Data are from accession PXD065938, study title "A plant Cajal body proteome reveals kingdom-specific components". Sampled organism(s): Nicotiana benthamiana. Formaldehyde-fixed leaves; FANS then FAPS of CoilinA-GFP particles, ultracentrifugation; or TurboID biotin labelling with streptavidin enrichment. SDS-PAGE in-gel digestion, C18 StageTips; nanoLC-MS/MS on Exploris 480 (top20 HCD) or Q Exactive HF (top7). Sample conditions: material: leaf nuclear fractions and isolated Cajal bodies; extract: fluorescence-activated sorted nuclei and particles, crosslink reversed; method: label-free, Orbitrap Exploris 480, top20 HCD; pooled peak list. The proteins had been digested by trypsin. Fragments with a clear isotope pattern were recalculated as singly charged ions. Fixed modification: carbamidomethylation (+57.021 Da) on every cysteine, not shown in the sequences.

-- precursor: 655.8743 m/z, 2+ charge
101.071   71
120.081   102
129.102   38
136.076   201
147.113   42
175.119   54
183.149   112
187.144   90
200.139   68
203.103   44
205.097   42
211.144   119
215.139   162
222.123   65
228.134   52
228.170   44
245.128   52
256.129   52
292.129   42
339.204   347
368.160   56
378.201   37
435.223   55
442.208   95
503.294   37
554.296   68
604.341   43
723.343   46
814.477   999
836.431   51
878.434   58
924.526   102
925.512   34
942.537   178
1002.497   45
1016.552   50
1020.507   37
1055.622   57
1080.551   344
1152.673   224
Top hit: SAPLQPLTSIQR, 99%
Calculated monoisotopic mass: 1309.7354 Da; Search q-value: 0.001; From protein: Nucleolar protein 16 (LOC107787637, A0A1S3ZK16)
Annotation: 814.477 y7, 339.204 internal PLQ, 1152.673 y10, 942.537 y8, 215.139 internal LT, 211.144 internal PL, 183.149 internal PL-CO, 924.526 y8-H2O, 187.144 internal LT-CO, 101.071 immonium Q, 1055.622 y9, 175.119 y1, 228.134 a3, 256.129 b3, 604.341 y5, 503.294 y4, 925.512 y8-NH3